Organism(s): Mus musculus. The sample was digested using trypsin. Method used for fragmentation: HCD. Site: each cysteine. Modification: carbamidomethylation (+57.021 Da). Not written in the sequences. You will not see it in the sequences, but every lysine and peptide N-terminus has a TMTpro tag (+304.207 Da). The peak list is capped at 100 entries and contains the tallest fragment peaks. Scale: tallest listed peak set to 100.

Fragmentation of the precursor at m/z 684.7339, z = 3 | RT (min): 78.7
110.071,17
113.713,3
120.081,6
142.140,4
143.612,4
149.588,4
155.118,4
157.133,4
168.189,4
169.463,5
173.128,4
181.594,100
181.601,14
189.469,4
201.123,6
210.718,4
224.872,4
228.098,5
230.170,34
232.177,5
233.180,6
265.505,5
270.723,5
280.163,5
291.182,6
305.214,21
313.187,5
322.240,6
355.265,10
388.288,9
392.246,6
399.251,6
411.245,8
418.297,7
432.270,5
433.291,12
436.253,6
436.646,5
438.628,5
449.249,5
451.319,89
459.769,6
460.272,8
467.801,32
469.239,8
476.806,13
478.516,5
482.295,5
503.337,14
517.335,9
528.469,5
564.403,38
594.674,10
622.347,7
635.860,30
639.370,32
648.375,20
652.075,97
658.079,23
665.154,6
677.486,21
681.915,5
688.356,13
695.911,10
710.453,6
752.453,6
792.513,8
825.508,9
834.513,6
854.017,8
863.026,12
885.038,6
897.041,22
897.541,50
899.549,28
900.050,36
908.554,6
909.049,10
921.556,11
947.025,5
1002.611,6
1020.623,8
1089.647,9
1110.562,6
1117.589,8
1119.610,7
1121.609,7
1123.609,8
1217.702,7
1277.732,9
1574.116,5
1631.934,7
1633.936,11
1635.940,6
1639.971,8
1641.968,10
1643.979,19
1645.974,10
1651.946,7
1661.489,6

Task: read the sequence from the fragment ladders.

Precursor m/z 684.7339 at 3+ works out to 2051.180 Da neutral mass.

We read the y series from the C-terminus, starting from water plus a proton (19.018):
y1 451.319: +432.301 = K(+304.21)
y2 564.403: +113.084 = L/I
y3 677.486: +113.083 = L/I
y4 792.513: +115.027 = D
y5 921.556: +129.043 = E
y6 1020.623: +99.067 = V
Intact peptide (MH+) less the final y ion: 1031.56 = a stretch that the mass alone does not identify

These steps get as far as [1031.56 Da]VEDLLK, leaving the gaps open. L is written for L/I.

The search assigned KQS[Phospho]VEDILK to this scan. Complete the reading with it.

[TMTpro]-K[TMTpro]QS[Phospho] weighs 1031.566, for the gap of 1031.56.
Whole peptide: calculated 2051.185 Da, measured 2051.180.

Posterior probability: 0.99
Labelled peaks:
ion	m/z
y1	451.32
y2	564.40
y3	677.49
y4	792.51
y5	921.56
y6	1020.62
b2²⁺	433.29
b6²⁺	688.36
y6-H2O	1002.61
y7-H3PO4	1089.65
y8-H3PO4	1217.70
b3-H3PO4²⁺	467.80
b4-H3PO4²⁺	517.34
b6-H3PO4	1277.73
b6-H3PO4²⁺	639.37
b7-H3PO4²⁺	695.91
b8-H3PO4²⁺	752.45
parent-H3PO4³⁺	652.08
intact tag	305.21